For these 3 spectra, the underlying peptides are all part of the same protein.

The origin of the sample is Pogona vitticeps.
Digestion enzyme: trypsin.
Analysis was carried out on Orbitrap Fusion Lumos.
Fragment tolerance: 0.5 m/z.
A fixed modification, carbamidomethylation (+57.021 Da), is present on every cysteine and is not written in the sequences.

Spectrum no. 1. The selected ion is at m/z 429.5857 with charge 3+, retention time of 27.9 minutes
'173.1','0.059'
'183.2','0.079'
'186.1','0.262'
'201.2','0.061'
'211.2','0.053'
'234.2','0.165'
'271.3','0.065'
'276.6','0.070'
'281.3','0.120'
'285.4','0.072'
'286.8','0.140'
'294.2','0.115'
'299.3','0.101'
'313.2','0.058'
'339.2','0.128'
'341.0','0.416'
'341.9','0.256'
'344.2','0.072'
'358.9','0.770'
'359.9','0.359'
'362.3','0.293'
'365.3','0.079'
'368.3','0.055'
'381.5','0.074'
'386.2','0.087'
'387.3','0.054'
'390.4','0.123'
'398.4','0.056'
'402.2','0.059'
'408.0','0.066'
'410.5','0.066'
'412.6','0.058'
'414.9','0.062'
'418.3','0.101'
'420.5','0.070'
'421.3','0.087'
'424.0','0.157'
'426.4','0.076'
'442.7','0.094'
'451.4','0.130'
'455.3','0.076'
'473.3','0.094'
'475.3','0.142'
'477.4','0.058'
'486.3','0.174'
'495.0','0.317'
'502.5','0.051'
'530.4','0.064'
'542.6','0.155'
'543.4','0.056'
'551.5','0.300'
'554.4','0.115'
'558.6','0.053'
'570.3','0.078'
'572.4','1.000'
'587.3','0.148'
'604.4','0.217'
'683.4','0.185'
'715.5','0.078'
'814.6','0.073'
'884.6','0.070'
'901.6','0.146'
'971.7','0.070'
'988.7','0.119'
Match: GKLSSNQPIKSK, very high
Annotated peaks:
'173.1','0.059' ?
'183.2','0.079' ?
'186.1','0.262' b2
'201.2','0.061' ?
'211.2','0.053' ?
'234.2','0.165' y2
'271.3','0.065' a3
'276.6','0.070' ?
'281.3','0.120' b3-H2O
'285.4','0.072' ?
'286.8','0.140' y5++
'294.2','0.115' b6++
'299.3','0.101' b3
'313.2','0.058' ?
'339.2','0.128' ?
'341.0','0.416' ?
'341.9','0.256' ?
'344.2','0.072' y3-H2O
'358.9','0.770' ?
'359.9','0.359' ?
'362.3','0.293' y3
'365.3','0.079' ?
'368.3','0.055' ?
'381.5','0.074' ?
'386.2','0.087' b4
'387.3','0.054' ?
'390.4','0.123' ?
'398.4','0.056' ?
'402.2','0.059' ?
'408.0','0.066' y7++
'410.5','0.066' ?
'412.6','0.058' ?
'414.9','0.062' ?
'418.3','0.101' ?
'420.5','0.070' ?
'421.3','0.087' ?
'424.0','0.157' precursor-H2O+++
'426.4','0.076' ?
'442.7','0.094' ?
'451.4','0.130' y8++
'455.3','0.076' b5-H2O
'473.3','0.094' b5
'475.3','0.142' y4
'477.4','0.058' ?
'486.3','0.174' ?
'495.0','0.317' y9++
'502.5','0.051' ?
'530.4','0.064' ?
'542.6','0.155' y10-H2O++
'543.4','0.056' ?
'551.5','0.300' y10++
'554.4','0.115' y5-H2O
'558.6','0.053' ?
'570.3','0.078' ?
'572.4','1.000' y5
'587.3','0.148' b6
'604.4','0.217' ?
'683.4','0.185' y6-NH3
'715.5','0.078' b7
'814.6','0.073' y7
'884.6','0.070' ?
'901.6','0.146' y8
'971.7','0.070' ?
'988.7','0.119' y9

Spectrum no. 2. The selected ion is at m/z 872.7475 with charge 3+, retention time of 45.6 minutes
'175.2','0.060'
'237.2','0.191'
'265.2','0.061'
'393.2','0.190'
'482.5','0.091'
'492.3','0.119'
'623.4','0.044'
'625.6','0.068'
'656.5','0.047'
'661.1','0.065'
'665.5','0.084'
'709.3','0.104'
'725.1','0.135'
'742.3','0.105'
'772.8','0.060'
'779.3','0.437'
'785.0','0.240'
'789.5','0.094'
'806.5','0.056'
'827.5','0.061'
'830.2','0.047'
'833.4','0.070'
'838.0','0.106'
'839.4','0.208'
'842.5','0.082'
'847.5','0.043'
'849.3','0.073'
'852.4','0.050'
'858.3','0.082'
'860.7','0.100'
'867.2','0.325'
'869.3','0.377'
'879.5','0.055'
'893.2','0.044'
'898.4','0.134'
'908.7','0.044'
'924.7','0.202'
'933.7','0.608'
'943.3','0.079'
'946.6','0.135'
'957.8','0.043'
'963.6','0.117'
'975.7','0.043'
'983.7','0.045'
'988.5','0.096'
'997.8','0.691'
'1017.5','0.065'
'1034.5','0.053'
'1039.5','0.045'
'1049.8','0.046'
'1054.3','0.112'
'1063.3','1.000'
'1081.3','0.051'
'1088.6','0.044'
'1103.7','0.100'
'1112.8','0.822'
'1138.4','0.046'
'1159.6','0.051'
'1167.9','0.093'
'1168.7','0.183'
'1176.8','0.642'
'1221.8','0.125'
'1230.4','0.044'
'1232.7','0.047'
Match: TYQVMKQCEQAGSAAPSVFSRDR, very high
Annotated peaks:
'175.2','0.060' y1
'237.2','0.191' a2
'265.2','0.061' b2
'393.2','0.190' b3
'482.5','0.091' y8++
'492.3','0.119' b4
'623.4','0.044' b5
'625.6','0.068' y12++
'656.5','0.047' ?
'661.1','0.065' y13++
'665.5','0.084' y18+++
'709.3','0.104' y19+++
'725.1','0.135' y14++
'742.3','0.105' y20+++
'772.8','0.060' ?
'779.3','0.437' ?
'785.0','0.240' y21+++
'789.5','0.094' y15++
'806.5','0.056' ?
'827.5','0.061' b15++
'830.2','0.047' ?
'833.4','0.070' ?
'838.0','0.106' ?
'839.4','0.208' y22+++
'842.5','0.082' ?
'847.5','0.043' ?
'849.3','0.073' ?
'852.4','0.050' ?
'858.3','0.082' ?
'860.7','0.100' ?
'867.2','0.325' ?
'869.3','0.377' y16++
'879.5','0.055' b7
'893.2','0.044' ?
'898.4','0.134' ?
'908.7','0.044' ?
'924.7','0.202' y17-H2O++
'933.7','0.608' y17++
'943.3','0.079' ?
'946.6','0.135' y8-NH3
'957.8','0.043' ?
'963.6','0.117' y8
'975.7','0.043' ?
'983.7','0.045' ?
'988.5','0.096' ?
'997.8','0.691' y18++
'1017.5','0.065' y9-NH3
'1034.5','0.053' ?
'1039.5','0.045' b8
'1049.8','0.046' ?
'1054.3','0.112' y19-H2O++
'1063.3','1.000' y19++
'1081.3','0.051' ?
'1088.6','0.044' y10-NH3
'1103.7','0.100' y20-H2O++
'1112.8','0.822' y20++
'1138.4','0.046' ?
'1159.6','0.051' ?
'1167.9','0.093' ?
'1168.7','0.183' b9
'1176.8','0.642' y21++
'1221.8','0.125' b22++
'1230.4','0.044' ?
'1232.7','0.047' y12-NH3

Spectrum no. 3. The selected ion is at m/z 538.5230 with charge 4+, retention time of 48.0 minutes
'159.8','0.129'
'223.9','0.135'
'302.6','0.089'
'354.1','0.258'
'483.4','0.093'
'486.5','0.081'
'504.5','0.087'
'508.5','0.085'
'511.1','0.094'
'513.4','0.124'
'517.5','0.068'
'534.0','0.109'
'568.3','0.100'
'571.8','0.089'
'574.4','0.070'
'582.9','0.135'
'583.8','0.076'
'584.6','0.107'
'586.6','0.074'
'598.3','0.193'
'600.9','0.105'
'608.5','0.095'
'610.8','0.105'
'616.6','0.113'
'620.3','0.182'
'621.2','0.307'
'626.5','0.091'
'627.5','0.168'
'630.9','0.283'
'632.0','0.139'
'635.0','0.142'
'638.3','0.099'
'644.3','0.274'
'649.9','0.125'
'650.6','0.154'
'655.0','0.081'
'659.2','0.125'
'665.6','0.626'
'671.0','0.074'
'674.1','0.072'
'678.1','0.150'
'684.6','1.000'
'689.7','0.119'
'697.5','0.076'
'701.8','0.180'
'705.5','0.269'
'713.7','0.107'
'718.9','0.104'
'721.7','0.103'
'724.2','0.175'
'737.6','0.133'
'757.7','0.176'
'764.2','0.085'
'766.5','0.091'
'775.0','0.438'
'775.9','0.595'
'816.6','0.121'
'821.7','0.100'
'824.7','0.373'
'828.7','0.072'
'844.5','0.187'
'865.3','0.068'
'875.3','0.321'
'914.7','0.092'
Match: TGDETVFDRPKEAPAKSVFG, very high
Annotated peaks:
'159.8','0.129' ?
'223.9','0.135' ?
'302.6','0.089' ?
'354.1','0.258' ?
'483.4','0.093' ?
'486.5','0.081' ?
'504.5','0.087' ?
'508.5','0.085' ?
'511.1','0.094' ?
'513.4','0.124' ?
'517.5','0.068' y10++
'534.0','0.109' ?
'568.3','0.100' ?
'571.8','0.089' ?
'574.4','0.070' ?
'582.9','0.135' ?
'583.8','0.076' ?
'584.6','0.107' ?
'586.6','0.074' ?
'598.3','0.193' ?
'600.9','0.105' ?
'608.5','0.095' y6
'610.8','0.105' ?
'616.6','0.113' ?
'620.3','0.182' ?
'621.2','0.307' ?
'626.5','0.091' ?
'627.5','0.168' ?
'630.9','0.283' ?
'632.0','0.139' ?
'635.0','0.142' ?
'638.3','0.099' ?
'644.3','0.274' ?
'649.9','0.125' ?
'650.6','0.154' ?
'655.0','0.081' ?
'659.2','0.125' ?
'665.6','0.626' ?
'671.0','0.074' ?
'674.1','0.072' ?
'678.1','0.150' ?
'684.6','1.000' ?
'689.7','0.119' ?
'697.5','0.076' ?
'701.8','0.180' y13++
'705.5','0.269' y7
'713.7','0.107' ?
'718.9','0.104' ?
'721.7','0.103' ?
'724.2','0.175' b13++
'737.6','0.133' ?
'757.7','0.176' ?
'764.2','0.085' ?
'766.5','0.091' ?
'775.0','0.438' y14++
'775.9','0.595' ?
'816.6','0.121' ?
'821.7','0.100' ?
'824.7','0.373' y15++
'828.7','0.072' ?
'844.5','0.187' ?
'865.3','0.068' b8
'875.3','0.321' y16++
'914.7','0.092' ?

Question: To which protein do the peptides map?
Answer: Musculoskeletal embryonic nuclear protein 1 (LOC110080623, A0ABM5FKC3).

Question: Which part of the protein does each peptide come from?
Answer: GKLSSNQPIKSK (342-353), TYQVMKQCEQAGSAAPSVFSRDR (354-376), TGDETVFDRPKEAPAKSVFG (377-396).

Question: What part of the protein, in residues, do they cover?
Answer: Of the 396 residues in the protein, the peptides cover 55, or 14%.